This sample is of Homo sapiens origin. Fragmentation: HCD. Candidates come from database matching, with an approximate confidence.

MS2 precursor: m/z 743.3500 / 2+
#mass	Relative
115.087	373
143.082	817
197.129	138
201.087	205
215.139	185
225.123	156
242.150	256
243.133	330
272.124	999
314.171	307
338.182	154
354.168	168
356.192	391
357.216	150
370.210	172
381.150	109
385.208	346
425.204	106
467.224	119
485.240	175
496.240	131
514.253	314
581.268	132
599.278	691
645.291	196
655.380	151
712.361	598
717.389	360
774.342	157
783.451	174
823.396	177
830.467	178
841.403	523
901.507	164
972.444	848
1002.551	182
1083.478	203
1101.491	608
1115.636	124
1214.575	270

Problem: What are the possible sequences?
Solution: AAELEMELNEHSL [secure]

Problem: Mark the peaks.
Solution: [(356.192, "y3"), (485.240, "y4"), (599.278, "y5"), (712.361, "y6"), (841.403, "y7"), (972.444, "y8"), (1101.491, "y9"), (1214.575, "y10"), (143.082, "b2"), (272.124, "b3"), (385.208, "b4"), (514.253, "b5"), (645.291, "b6"), (338.182, "y3-H2O"), (467.224, "y4-H2O"), (581.268, "y5-H2O"), (823.396, "y7-H2O"), (1083.478, "y9-H2O"), (496.240, "b5-H2O"), (115.087, "a2"), (201.087, "int. AE"), (215.139, "int. EL-CO"), (225.123, "int. EL-H2O"), (243.133, "int. EL"), (314.171, "int. AEL"), (381.150, "int. NEH")]

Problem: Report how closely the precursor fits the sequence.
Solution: The mass error is +2.5 ppm, as the calculated m/z is 743.3481.

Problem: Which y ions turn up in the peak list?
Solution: y3, y4, y5, y6, y7, y8, y9 and y10.

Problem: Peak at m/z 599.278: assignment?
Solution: The signal at m/z 599.278 is annotated y5: the last 5 residues (NEHSL), charge 1+.

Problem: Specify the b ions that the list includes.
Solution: b2, b3, b4, b5 and b6.